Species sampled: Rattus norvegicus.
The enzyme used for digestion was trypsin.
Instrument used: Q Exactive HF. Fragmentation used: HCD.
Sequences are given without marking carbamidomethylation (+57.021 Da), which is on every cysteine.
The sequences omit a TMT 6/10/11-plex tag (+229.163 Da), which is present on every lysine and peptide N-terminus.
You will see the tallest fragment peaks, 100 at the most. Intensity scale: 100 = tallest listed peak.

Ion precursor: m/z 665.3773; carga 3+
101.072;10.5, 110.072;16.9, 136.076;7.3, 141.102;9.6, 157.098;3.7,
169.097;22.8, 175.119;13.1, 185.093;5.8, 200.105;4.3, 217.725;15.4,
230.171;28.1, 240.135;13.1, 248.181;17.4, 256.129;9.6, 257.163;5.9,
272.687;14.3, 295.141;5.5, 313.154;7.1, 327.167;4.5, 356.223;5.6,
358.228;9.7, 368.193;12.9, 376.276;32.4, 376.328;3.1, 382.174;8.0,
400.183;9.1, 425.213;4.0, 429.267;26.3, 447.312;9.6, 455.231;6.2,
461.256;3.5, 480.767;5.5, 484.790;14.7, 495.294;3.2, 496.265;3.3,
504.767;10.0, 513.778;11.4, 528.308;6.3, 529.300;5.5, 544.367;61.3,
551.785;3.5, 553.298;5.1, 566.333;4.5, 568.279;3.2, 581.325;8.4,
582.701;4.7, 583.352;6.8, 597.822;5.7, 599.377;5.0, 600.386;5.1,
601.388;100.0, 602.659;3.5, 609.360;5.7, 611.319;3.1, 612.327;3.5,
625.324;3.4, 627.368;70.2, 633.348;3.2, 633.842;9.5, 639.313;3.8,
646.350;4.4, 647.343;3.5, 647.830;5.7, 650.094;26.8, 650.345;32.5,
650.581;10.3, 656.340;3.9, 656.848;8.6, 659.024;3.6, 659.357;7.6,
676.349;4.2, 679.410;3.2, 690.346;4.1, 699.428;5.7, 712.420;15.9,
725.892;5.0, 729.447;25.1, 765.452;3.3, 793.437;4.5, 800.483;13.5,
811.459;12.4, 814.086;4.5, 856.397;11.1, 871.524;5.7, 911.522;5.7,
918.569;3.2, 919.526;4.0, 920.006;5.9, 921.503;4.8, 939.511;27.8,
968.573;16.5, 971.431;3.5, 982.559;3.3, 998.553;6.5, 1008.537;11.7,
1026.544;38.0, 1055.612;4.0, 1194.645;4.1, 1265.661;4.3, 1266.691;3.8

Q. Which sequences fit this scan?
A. QAPTPSQSPAAQGPAK
How sure: almost certain, 99%

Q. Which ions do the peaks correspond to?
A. imm(Q) (101.072), AP-CO internal (141.102), PS-CO internal (157.098), AP internal (169.097), PS internal (185.093), AQ internal (200.105), cleaved tag (230.171), PAA internal (240.135), SPA internal (256.129), y3++ (272.687), PSQ-H2O internal (295.141), PSQ internal (313.154), SPAA internal (327.167), b1 (358.228), PAAQ internal (368.193), y1 (376.276), PSQS internal (400.183), PAAQG internal (425.213), b2 (429.267), y2 (447.312), y8++ (484.790), y9++ (528.308), y3 (544.367), a4 (599.377), y4 (601.388), b4-H2O (609.360), b4 (627.368), y5-NH3 (712.420), y13-H2O++ (725.892), y5 (729.447), b6-H2O (793.437), y6 (800.483), b6 (811.459), y7 (871.524), a7 (911.522), b7-H2O (921.503), b7 (939.511), y8 (968.573), a8 (998.553), b8-H2O (1008.537), b8 (1026.544), y9 (1055.612), b10 (1194.645), b11 (1265.661)

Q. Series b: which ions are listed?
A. b1, b2, b4, b6, b7, b8, b10 and b11.

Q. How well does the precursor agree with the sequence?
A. Since the calculated m/z is 665.3739, the error works out to +5.1 ppm.